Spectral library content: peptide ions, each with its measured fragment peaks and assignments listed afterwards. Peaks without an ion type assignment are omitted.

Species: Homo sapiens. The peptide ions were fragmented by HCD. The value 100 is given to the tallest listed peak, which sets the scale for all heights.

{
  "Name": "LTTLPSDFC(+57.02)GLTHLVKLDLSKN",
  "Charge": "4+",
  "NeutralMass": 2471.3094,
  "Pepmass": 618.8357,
  "mass": [110.071,120.081,133.043,157.097,185.092,187.144,197.128,201.123,215.139,298.176,300.118,316.185,401.276,411.260,429.272,533.292,575.341,583.850,634.374,682.023,719.424,728.383,799.438,817.479,872.971,916.546,930.488,974.000,1022.532,1029.633,1166.680],
  "RelativeIntensity": [10,100,23,6,12,48,12,7,25,38,24,9,8,13,9,6,12,12,11,32,58,13,36,15,10,14,9,16,22,11,6],
  "ion": ["imm(H)","imm(F)","imm(C(cam))","int(PS-CO)","int(PS)","a2","b2-H2O","int(LS)","b2","b3-H2O","int(PSD)","b3","a4","b4-H2O","b4","y14+++","y10-NH3++","y10++","y11++","y18+++","y13++","b7","y14++","y7","y15++","y8","y16++","y17++","y18++","y9","y10"]
}
Posterior probability: 99%

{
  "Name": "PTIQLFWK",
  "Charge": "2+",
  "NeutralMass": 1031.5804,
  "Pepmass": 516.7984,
  "mass": [120.081,129.103,130.087,147.113,159.092,171.113,181.098,187.144,197.128,199.108,215.139,242.150,261.160,294.182,333.193,343.200,480.261,593.341,704.385,721.398,834.491,935.542],
  "RelativeIntensity": [67,27,24,58,30,69,28,73,32,29,28,30,14,17,71,16,55,29,25,22,89,100],
  "ion": ["imm(F)","y1-H2O","y1-NH3","y1","imm(W)","a2","b2-H2O","int(TI-CO)","int(TI-H2O)","b2","int(TI)","int(IQ)","int(LF)","b3-H2O","y2","int(TIQ)","y3","y4","y5-NH3","y5","y6","y7"]
}
Posterior probability: 99%

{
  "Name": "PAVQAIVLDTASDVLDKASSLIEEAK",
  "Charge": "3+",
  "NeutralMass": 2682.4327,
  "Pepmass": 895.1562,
  "mass": [129.102,141.102,147.113,169.097,185.165,200.103,213.160,218.150,228.134,268.166,284.197,299.172,313.187,328.187,329.182,347.193,396.224,412.256,439.267,467.261,476.235,580.345,589.320,679.414,789.435,876.468,888.965,946.479,947.504,1003.020,1052.555,1075.600,1109.097,1190.627,1303.714,1517.810,1604.839],
  "RelativeIntensity": [21,32,15,100,10,13,12,29,18,53,12,27,25,10,10,12,40,17,14,60,24,40,14,23,10,22,12,12,34,21,24,19,11,28,26,9,17],
  "ion": ["y1-H2O","a2","y1","b2","int(IV-CO)","int(QA)","int(IV)","y2","int(VQ)","b3","int(AIV)","int(AVQ)","int(QAI)","int(VLD)","y3-H2O","y3","b4","int(VQAI)","a5","b5","y4","b6","y5","b7","y7","y8","y17++","y18++","y9","y19++","y20++","y10","y21++","y11","y12","y14","y15"]
}
Posterior probability: 99%

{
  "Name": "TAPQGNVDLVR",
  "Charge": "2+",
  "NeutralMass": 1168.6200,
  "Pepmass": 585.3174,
  "mass": [101.071,145.097,173.092,175.119,198.123,226.118,274.186,387.271,441.743,450.746,490.762,499.275,502.298,601.368,611.275,715.411,772.431,883.464,900.489,997.542],
  "RelativeIntensity": [6,20,10,19,10,33,4,20,10,4,25,100,11,6,4,7,78,15,30,27],
  "ion": ["imm(Q)","a2","b2","y1","int(PQ-CO)","int(PQ)","y2","y3","y8-H2O++","y8++","y9-NH3++","y9++","y4","y5","int(PQGNVD)","y6","y7","y8-NH3","y8","y9"]
}
Posterior probability: 99%